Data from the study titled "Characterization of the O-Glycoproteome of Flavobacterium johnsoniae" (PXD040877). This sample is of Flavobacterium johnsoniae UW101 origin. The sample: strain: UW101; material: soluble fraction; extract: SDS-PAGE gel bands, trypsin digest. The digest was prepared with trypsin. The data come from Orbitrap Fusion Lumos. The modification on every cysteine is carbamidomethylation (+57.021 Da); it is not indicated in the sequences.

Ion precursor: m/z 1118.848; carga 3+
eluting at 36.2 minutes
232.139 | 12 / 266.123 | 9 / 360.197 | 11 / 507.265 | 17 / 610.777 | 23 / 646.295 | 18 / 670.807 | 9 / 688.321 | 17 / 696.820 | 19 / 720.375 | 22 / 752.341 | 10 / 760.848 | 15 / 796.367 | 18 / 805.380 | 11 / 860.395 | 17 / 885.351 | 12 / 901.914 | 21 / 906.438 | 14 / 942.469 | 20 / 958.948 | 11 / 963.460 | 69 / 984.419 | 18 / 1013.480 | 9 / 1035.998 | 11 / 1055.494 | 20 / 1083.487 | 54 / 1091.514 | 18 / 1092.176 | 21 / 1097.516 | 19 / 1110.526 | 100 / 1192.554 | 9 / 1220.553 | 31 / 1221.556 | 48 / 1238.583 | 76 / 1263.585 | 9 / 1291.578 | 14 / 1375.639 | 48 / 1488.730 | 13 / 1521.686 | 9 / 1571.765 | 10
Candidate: GYMDFRDVVHATQAQM(ox)LHQFGGENVFQGR
Reliability: 99%
Mods: oxidation on M16
Elemental formula: C146H216N44O44S2
Explained intensity: 85%
Bond coverage: 19 of 28
Species: Flavobacterium johnsoniae
Matched peaks: 232.139 [y2] | 360.197 [y3] | 507.265 [y4] | 720.375 [y6] | 906.438 [y8] | 963.460 [y9] | 1110.526 [y10] | 1238.583 [y11] | 1375.639 [y12] | 688.321 [y12(2+)] | 1488.730 [y13] | 885.351 [b7] | 984.419 [b8] | 1083.487 [b9] | 1220.553 [b10] | 610.777 [b10(2+)] | 1291.578 [b11] | 646.295 [b11(2+)] | 696.820 [b12(2+)] | 760.848 [b13(2+)] | 796.367 [b14(2+)] | 860.395 [b15(2+)] | 1221.556 [y11-17] | 1571.765 [y14-64] | 752.341 [b13-17(2+)] | 1055.494 [a9] | 1192.554 [a10] | 1263.585 [a11] | 1097.516 [parent-64(3+)] | 266.123 [internal-HQ]